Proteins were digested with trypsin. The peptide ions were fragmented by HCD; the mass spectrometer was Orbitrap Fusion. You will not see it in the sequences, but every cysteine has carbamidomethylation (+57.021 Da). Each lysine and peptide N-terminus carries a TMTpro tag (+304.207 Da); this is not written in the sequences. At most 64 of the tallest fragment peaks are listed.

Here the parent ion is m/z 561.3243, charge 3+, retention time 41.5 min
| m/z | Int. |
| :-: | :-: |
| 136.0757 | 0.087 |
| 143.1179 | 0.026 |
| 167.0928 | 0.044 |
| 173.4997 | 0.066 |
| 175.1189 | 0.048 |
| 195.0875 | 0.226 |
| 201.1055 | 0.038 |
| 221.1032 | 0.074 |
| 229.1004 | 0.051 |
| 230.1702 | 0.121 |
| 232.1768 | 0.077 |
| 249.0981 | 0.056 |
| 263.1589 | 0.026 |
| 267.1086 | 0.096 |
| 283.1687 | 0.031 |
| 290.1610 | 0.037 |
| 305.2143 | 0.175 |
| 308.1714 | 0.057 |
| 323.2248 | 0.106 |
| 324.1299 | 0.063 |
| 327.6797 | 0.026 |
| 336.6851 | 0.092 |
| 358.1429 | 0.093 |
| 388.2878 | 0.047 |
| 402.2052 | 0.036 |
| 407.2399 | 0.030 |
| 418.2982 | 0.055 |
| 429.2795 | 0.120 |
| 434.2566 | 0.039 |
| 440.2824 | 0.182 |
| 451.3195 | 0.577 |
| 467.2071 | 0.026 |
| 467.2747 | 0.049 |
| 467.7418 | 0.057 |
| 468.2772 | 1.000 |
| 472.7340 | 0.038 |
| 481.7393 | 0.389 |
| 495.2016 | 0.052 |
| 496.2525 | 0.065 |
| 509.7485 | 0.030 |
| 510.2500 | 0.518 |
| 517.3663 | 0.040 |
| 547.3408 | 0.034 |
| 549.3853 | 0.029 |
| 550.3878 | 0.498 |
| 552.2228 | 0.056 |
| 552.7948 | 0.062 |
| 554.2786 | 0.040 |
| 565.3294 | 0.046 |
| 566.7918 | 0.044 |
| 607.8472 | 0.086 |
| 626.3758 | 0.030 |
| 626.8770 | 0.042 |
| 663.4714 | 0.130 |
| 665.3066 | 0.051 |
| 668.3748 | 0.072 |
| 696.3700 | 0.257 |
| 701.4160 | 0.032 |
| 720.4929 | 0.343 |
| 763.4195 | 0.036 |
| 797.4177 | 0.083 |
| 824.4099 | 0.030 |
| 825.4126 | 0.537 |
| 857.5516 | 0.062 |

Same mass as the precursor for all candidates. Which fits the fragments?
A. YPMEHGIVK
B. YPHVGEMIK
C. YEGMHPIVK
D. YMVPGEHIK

Chosen: A (YPMEHGIVK). Count the b and y ions that match: 14 for A, 4 for B, 7 for C and 3 for D.

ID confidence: 99%
Assigned peaks:
m/z 136.0757: Y immonium
m/z 167.0928: int. HG-CO
m/z 195.0875: int. HG
m/z 201.1055: int. PM-CO
m/z 229.1004: int. PM
m/z 249.0981: int. EH-H2O
m/z 267.1086: int. EH
m/z 305.2143: cleaved tag
m/z 308.1714: int. HGI
m/z 324.1299: int. EHG
m/z 358.1429: int. PME
m/z 407.2399: int. HGIV
m/z 429.2795: y5++
m/z 440.2824: a1
m/z 451.3195: y1
m/z 468.2772: b1
m/z 472.7340: b5-H2O++
m/z 481.7393: b5++
m/z 495.2016: int. PMEH
m/z 510.2500: b6++
m/z 550.3878: y2
m/z 552.2228: int. PMEHG
m/z 565.3294: b2
m/z 566.7918: b7++
m/z 607.8472: y8++
m/z 663.4714: y3
m/z 665.3066: int. PMEHGI
m/z 668.3748: a3
m/z 696.3700: b3
m/z 720.4929: y4
m/z 797.4177: a4
m/z 825.4126: b4
m/z 857.5516: y5